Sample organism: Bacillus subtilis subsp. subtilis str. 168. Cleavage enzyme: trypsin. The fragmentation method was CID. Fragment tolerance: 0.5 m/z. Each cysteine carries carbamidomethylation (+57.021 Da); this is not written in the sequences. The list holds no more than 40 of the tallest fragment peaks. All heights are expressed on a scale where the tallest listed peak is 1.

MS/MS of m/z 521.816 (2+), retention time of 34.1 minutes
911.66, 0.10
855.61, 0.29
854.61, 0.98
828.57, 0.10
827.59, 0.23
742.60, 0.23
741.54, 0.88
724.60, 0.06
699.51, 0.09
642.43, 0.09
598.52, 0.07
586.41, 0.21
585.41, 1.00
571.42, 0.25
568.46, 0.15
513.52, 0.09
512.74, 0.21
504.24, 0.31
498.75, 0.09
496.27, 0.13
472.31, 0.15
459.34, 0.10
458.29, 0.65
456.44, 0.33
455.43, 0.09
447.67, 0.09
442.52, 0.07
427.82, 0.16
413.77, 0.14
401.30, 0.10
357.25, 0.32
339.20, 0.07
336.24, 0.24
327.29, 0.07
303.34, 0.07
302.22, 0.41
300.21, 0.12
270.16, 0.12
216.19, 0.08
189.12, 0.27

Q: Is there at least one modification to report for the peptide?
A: The answer is no.

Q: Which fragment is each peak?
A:
189.12 → y2 +GL
302.22 → y3 +I
401.30 → y4 +V
458.29 → y5 +G
571.42 → y6 +I
699.51 → y7 +Q
827.59 → y8 +Q
216.19 → b2 +SK
472.31 → b4 +QQ
585.41 → b5 +I
642.43 → b6 +G
741.54 → b7 +V
854.61 → b8 +I
427.82 → b8(2+)
911.66 → b9 +G
456.44 → b9(2+)
327.29 → b3-NH3
724.60 → b7-NH3
512.74 → precursor-H2O(2+)
459.34 → y5 M+1
586.41 → b5 M+1
742.60 → b7 M+1
828.57 → y8 M+1
855.61 → b8 M+1

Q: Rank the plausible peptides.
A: SKQQIGVIGL
Confidence: 0.99

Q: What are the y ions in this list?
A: y2, y3, y4, y5, y6, y7 and y8.

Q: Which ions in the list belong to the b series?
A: b2, b4, b5, b6, b7, b8 and b9.

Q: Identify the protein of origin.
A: 6-phosphogluconate dehydrogenase, NADP(+)-dependent, decarboxylating (gndA, P80859), residues 2 to 11.

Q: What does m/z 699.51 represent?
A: m/z: 699.51 | Ion: y7 | Description: the last 7 residues (QIGVIGL), charge 1+